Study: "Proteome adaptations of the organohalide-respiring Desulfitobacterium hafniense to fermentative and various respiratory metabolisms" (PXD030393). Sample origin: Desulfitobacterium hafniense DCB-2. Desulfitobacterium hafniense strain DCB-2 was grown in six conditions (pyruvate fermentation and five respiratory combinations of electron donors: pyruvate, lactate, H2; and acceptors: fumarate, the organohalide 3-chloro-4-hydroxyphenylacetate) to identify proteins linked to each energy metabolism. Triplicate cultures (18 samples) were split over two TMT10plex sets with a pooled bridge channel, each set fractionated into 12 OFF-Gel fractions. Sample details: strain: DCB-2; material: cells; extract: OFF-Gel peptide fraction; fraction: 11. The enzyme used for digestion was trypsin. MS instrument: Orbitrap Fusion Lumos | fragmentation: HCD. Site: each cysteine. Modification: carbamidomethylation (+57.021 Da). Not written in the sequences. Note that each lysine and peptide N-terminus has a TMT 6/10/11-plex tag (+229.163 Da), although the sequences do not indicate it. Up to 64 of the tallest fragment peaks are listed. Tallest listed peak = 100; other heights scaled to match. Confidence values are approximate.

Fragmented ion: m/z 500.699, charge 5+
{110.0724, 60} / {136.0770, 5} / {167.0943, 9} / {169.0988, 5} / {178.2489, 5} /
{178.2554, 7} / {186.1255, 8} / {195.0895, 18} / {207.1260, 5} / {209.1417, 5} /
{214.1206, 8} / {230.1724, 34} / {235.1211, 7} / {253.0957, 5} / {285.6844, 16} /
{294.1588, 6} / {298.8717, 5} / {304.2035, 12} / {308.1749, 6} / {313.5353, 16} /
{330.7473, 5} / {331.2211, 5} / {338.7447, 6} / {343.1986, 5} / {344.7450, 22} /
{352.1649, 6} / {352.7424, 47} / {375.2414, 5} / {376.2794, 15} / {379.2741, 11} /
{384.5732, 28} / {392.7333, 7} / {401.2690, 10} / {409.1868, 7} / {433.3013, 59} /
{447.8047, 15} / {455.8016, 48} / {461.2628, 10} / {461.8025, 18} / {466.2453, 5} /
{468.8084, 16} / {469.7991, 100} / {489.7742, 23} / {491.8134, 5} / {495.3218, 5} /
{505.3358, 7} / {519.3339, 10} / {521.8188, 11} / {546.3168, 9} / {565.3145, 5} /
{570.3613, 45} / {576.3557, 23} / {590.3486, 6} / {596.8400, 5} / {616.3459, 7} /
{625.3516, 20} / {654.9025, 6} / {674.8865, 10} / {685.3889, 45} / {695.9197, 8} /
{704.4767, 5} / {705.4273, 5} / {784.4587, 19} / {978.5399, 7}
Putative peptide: TKP[+15.9949]HVNVGTIGHVDHGK
Confidence: 65%
Close rivals: TKPH[+15.9949]VNVGTIGHVDHGK, probability 10%
The peaks do not settle the modification site.
Observed mass: 2498.459 Da
Annotation (best match): 376.2794 [y1]; 433.3013 [y2]; 570.3613 [y3]; 285.6844 [y3²⁺]; 685.3889 [y4]; 343.1986 [y4²⁺]; 784.4587 [y5]; 392.7333 [y5²⁺]; 461.2628 [y6²⁺]; 978.5399 [y7]; 489.7742 [y7²⁺]; 546.3168 [y8²⁺]; 596.8400 [y9²⁺]; 625.3516 [y10²⁺]; 674.8865 [y11²⁺]; 331.2211 [b1]; 344.7450 [b2²⁺]; 401.2690 [b3²⁺]; 469.7991 [b4²⁺]; 313.5353 [b4³⁺]; 519.3339 [b5²⁺]; 576.3557 [b6²⁺]; 384.5732 [b6³⁺]; 616.3459 [y10-H2O²⁺]; 695.9197 [b9-H2O²⁺]; 167.0943 [int. GH-CO]; 186.1255 [int. VN-CO]; 195.0895 [int. GH]; 214.1206 [int. VN]; 253.0957 [int. DH]; 294.1588 [int. GHV]; 308.1749 [int. IGH]; 352.1649 [int. HVD]; 409.1868 [int. GHVD]; 110.0724 [imm. H]; 230.1724 [cleaved tag]